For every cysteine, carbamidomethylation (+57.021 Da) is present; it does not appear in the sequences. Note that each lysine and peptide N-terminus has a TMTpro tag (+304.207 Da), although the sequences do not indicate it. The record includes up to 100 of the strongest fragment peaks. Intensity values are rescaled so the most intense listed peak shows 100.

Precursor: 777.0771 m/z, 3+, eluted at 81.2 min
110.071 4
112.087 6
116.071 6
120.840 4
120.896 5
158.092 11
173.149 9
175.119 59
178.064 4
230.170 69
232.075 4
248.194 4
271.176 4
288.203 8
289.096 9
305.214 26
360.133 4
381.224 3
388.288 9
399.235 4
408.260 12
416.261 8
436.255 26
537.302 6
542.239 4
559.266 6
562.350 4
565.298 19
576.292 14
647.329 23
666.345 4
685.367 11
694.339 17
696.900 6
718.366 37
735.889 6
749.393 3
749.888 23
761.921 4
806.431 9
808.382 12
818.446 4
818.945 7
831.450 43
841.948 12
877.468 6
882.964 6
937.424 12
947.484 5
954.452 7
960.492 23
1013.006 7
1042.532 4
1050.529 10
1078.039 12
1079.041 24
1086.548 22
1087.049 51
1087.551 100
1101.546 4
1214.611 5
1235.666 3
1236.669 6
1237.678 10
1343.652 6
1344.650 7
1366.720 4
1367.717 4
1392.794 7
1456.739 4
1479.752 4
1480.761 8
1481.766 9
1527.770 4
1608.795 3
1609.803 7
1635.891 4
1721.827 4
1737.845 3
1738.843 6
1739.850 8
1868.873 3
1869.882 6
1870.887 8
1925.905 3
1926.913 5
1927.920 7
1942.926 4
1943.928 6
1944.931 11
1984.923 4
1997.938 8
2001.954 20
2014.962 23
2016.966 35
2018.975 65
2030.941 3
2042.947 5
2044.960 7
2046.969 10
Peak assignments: y1 +R 175.12, y2 +L 288.20, y3 +Q 416.26, y4 +C 576.29, y5 +A 647.33, y6 +A 718.37, y7 +L 831.45, y8 +E 960.49, y9 +K 1392.79, y9^2+ 696.90, y11 +NE 1635.89, y11^2+ 818.45, y12^2+ +E 882.96, y13^2+ +E 947.48, b1 +M 436.26, b2 +E 565.30, b3 +E 694.34, b4 +N 808.38, b5 +E 937.42, b6^2+ +K 685.37, b7^2+ +E 749.89, b8^2+ +L 806.43, b9^2+ +A 841.95, b10^2+ +A 877.47, y1-17 158.09, y2-17 271.18, y3-17 399.24, y4-17 559.27, b7-18 1480.76, b12-17^2+ 1013.01, a1 408.26, a2 537.30, a3 666.35, internal ACQ 360.13, Imm-R-17 112.09, cleaved tag 305.21, y11^2+ M+1 818.95, b7-18 M+1 1481.77
Matches:
* MEENEKELAACQLR	99%
Intensity explained: 42%; Cleavages seen: 13 of 13; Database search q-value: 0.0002; Precursor neutral mass: 2328.209 Da

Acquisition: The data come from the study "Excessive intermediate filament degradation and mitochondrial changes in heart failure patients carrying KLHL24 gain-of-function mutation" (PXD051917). organism=Homo sapiens. The protein sample was treated with trypsin for digestion. Which instrument and fragmentation? Orbitrap Exploris 480 and HCD.